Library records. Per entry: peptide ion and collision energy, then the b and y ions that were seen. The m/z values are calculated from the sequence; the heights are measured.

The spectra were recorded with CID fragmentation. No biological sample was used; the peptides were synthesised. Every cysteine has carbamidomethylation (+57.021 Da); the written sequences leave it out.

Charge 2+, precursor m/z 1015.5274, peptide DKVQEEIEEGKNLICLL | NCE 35
343.198 2 b3
405.217 14 y3
471.256 3 b4
486.238 2 b8²⁺
518.301 3 y4
594.818 1 y10²⁺
600.299 5 b5
631.385 1 y5
651.360 1 y11²⁺
700.339 2 b12²⁺
729.341 10 b6
745.428 3 y6
756.881 6 b13²⁺
780.403 3 y13²⁺
813.423 18 b14²⁺
842.425 28 b7
844.432 1 y14²⁺
873.523 7 y7
893.966 45 y15²⁺
930.544 29 y8
949.980 100 b16²⁺
958.014 28 y16²⁺
971.468 25 b8
1059.587 18 y9
1100.511 29 b9
1157.532 9 b10
1188.629 24 y10
1285.627 16 b11
1301.713 13 y11
1399.670 6 b12
1430.756 9 y12
1512.754 18 b13
1559.799 7 y13
1625.838 58 b14
1687.857 5 y14
1786.926 3 y15

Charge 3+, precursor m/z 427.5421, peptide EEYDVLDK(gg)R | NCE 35
175.119 2 y1
209.132 9 y2²⁺
266.646 41 y3²⁺
323.188 100 y4²⁺
372.722 41 y5²⁺
417.257 7 y2
422.156 2 b3
430.235 13 y6²⁺
511.767 53 y7²⁺
532.284 10 y3
636.251 2 b5
645.368 9 y4

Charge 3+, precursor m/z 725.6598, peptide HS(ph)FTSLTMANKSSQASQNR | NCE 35
305.065 2 b2
417.220 2 y3
503.257 3 y9²⁺
504.252 7 y4
560.279 2 y10²⁺
575.290 7 y5
595.797 2 y11²⁺
640.213 1 b5
661.318 4 y12²⁺
693.300 100 b12²⁺
703.348 4 y6
711.841 4 y13²⁺
768.383 2 y14²⁺
790.380 11 y7
811.899 5 y15²⁺
836.363 4 b15²⁺
854.344 2 b7
862.423 6 y16²⁺
877.412 20 y8
879.879 1 b16²⁺
935.957 12 y17²⁺
985.385 3 b8
1005.507 3 y9
1019.457 6 y18²⁺
1056.422 2 b9
1119.550 2 y10
1170.465 2 b10
1190.587 1 y11

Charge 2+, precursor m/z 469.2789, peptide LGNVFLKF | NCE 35
166.086 50 y1
171.113 10 b2
277.670 4 y4²⁺
285.156 21 b3
294.181 46 y2
384.224 46 b4
386.739 19 b7²⁺
407.265 23 y3
412.737 3 y7²⁺
531.293 15 b5
554.334 100 y4
644.377 45 b6
653.402 21 y5
767.445 29 y6
772.472 68 b7
824.466 19 y7

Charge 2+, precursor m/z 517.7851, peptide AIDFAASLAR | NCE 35
175.119 9 y1
185.128 18 b2
246.156 24 y2
300.155 25 b3
359.240 20 y3
425.725 6 y8²⁺
446.272 49 y4
447.224 30 b4
482.267 4 y9²⁺
588.346 47 y6
589.298 50 b6
676.330 15 b7
735.415 30 y7
789.414 15 b8
850.442 100 y8
860.451 9 b9

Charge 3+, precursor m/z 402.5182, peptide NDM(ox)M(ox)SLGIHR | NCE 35
156.593 6 y2²⁺
175.119 9 y1
213.135 6 y3²⁺
230.077 15 b2
241.645 27 y4²⁺
298.187 6 y5²⁺
312.178 24 y2
341.703 9 y6²⁺
377.113 39 b3
415.221 30 y7²⁺
425.262 9 y3
482.283 70 y4
488.739 100 y8²⁺
516.218 3 b9²⁺
546.252 55 y9²⁺
595.367 9 y5
611.180 21 b5
781.286 6 b7

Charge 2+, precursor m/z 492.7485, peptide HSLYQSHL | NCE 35
225.098 8 b2
269.161 3 y2
338.182 2 b3
356.193 3 y3
427.201 18 b7²⁺
484.251 100 y4
629.304 3 b5
647.315 5 y5
716.336 5 b6
760.399 10 y6
847.431 10 y7

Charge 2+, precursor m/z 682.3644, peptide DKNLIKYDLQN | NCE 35
244.129 14 b2
261.119 9 y2
356.721 12 b6²⁺
358.172 9 b3
374.203 9 y3
438.253 3 b7²⁺
447.240 3 y7²⁺
471.256 25 b4
489.230 8 y4
495.766 6 b8²⁺
503.782 6 y8²⁺
552.308 14 b9²⁺
560.803 23 y9²⁺
584.340 80 b5
616.338 89 b10²⁺
624.851 34 y10²⁺
652.294 39 y5
712.435 28 b6
780.389 100 y6
875.499 28 b7
893.473 72 y7
990.525 44 b8
1006.557 25 y8
1103.609 50 b9
1120.600 42 y9
1231.668 9 b10

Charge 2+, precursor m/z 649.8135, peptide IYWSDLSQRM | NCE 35
277.155 31 b2
306.159 16 y2
375.184 1 y6²⁺
418.700 9 y7²⁺
434.218 25 y3
463.234 17 b3
511.740 56 y8²⁺
521.250 54 y4
550.266 15 b4
575.288 100 b9²⁺
593.271 16 y9²⁺
634.334 26 y5
665.293 11 b5
749.361 33 y6
778.377 21 b6
836.393 48 y7
865.409 6 b7
993.468 7 b8
1022.472 93 y8
1149.569 6 b9
1185.536 2 y9

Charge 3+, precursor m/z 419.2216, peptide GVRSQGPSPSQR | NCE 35
157.097 3 b2
175.119 2 y1
244.135 46 y4²⁺
264.648 4 b5²⁺
293.159 11 b6²⁺
303.178 11 y2
313.198 3 b3
336.177 59 y6²⁺
341.685 47 b7²⁺
364.688 23 y7²⁺
385.201 77 b8²⁺
390.210 14 y3
400.230 5 b4
433.728 2 b9²⁺
472.233 1 y9²⁺
477.244 2 b10²⁺
487.262 100 y4
528.289 27 b5
550.284 17 y10²⁺
574.294 17 y5
585.310 25 b6
671.347 8 y6
728.369 2 y7
769.395 7 b8